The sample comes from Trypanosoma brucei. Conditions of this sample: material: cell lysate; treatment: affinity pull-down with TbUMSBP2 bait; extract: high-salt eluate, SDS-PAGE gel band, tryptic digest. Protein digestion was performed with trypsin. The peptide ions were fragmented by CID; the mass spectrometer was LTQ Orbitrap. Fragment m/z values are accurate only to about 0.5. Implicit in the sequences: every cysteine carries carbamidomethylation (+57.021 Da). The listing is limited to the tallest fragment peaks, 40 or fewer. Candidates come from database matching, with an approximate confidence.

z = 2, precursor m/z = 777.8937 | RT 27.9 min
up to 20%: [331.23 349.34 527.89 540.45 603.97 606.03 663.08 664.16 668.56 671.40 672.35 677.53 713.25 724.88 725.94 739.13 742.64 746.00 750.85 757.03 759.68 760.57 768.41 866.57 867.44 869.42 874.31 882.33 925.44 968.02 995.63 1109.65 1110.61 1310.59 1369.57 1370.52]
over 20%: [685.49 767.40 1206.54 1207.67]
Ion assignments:
  331.23 b3-H2O
  349.34 b3
  540.45 y4
  603.97 y10++
  668.56 y5
  671.40 b6-H2O
  672.35 b6-NH3
  685.49 y11++
  760.57 a7
  767.40 y6
  768.41 y6 13C
  866.57 y7
  867.44 y7 13C
  869.42 b8-H2O
  995.63 y8
  1109.65 y9
  1110.61 y9 13C
  1206.54 y10
  1207.67 y10 13C
  1369.57 y11
  1370.52 y11 13C
Rank 1: GKYPNEVVQYMAR
Est. probability: 99%
Mods: none | Calculated monoisotopic mass: 1553.7660 Da | Precursor error: +4.4 ppm | Intensity explained: 80% | Bonds covered: 8 of 12 | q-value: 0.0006